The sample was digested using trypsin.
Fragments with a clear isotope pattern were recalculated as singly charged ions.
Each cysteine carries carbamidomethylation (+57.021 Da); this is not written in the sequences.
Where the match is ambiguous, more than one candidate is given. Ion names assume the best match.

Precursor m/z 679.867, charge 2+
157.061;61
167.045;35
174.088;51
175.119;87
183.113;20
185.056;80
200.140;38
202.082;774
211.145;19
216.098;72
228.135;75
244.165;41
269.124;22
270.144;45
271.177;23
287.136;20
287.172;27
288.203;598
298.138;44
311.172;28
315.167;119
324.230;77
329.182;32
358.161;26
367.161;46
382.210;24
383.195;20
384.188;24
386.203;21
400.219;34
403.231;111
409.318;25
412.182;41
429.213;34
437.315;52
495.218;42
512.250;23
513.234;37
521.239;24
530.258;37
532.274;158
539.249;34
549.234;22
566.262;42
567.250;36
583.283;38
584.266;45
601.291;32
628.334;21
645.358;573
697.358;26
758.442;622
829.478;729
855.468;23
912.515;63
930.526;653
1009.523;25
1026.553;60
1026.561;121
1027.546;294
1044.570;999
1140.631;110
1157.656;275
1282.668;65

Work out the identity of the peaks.
175.119  y1
288.203  y2
403.231  y3
532.274  y4
645.358  y5
758.442  y6
829.478  y7
930.526  y8
1044.570  y9
1157.656  y10
202.082  b2
315.167  b3
429.213  b4
530.258  b5
601.291  b6
271.177  y2-NH3
386.203  y3-NH3
628.334  y5-NH3
912.515  y8-H2O
1026.561  y9-H2O
1027.546  y9-NH3
1140.631  y10-NH3
185.056  b2-NH3
298.138  b3-NH3
412.182  b4-NH3
512.250  b5-H2O
513.234  b5-NH3
583.283  b6-H2O
584.266  b6-NH3
697.358  b7-NH3
174.088  a2
287.172  a3
200.140  internal NL-CO
216.098  internal NT
228.135  internal NL
269.124  internal NTA-H2O
287.136  internal NTA
311.172  internal LNT-H2O
329.182  internal LNT
358.161  internal LED
400.219  internal LNTA

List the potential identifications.
  SNLNTAILEDLR (prob. 0.99)